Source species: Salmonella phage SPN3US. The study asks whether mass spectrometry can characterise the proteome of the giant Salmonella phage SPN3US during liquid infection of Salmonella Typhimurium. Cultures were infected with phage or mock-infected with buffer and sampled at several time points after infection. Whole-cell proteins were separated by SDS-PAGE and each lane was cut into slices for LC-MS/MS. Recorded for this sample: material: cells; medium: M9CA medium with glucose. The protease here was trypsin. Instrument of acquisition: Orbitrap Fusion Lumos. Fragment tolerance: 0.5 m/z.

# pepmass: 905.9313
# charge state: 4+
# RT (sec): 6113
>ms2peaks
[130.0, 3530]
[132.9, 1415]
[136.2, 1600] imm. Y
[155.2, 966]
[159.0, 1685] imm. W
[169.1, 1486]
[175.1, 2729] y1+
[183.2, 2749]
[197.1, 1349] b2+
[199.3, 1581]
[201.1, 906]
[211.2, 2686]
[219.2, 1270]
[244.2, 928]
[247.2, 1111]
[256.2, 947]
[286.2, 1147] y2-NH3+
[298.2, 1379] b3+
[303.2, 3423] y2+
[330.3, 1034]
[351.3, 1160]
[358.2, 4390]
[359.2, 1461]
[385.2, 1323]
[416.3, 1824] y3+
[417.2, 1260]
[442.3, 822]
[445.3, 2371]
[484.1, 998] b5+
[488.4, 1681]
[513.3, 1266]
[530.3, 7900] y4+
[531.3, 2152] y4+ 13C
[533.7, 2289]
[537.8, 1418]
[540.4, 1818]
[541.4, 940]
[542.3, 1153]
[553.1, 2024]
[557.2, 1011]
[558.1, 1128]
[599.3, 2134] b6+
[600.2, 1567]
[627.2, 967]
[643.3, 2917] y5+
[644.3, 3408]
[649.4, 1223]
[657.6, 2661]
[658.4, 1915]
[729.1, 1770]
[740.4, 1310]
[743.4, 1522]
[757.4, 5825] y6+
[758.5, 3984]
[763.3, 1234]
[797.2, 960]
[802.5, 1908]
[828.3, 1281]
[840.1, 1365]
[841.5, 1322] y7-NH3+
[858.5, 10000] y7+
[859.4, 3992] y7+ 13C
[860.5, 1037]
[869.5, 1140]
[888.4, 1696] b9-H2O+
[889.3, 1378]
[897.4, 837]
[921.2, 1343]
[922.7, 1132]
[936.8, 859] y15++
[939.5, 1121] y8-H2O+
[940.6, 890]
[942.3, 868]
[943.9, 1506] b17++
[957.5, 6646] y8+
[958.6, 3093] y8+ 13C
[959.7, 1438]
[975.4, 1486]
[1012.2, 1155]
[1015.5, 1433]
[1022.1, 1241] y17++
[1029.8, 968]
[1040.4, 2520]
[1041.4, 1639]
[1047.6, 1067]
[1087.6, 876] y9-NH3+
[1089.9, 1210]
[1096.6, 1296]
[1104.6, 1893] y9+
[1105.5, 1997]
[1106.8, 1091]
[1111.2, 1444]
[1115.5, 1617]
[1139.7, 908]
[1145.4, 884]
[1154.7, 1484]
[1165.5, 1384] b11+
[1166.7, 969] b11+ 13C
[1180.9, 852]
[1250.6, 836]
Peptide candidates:
  VPTADDGSYC(cam)VLNWGNHFWSPIM(ox)VTNINIQR (confidence 99%)
Modified residues: carbamidomethylation on C10 and oxidation on M23
Calculated mass: 3619.6977 Da
Error: -0.4 ppm
Source protein: Putative major capsid protein (SPN3US_0075, G5DEG8)
Residues: 659-689
Organism: Salmonella phage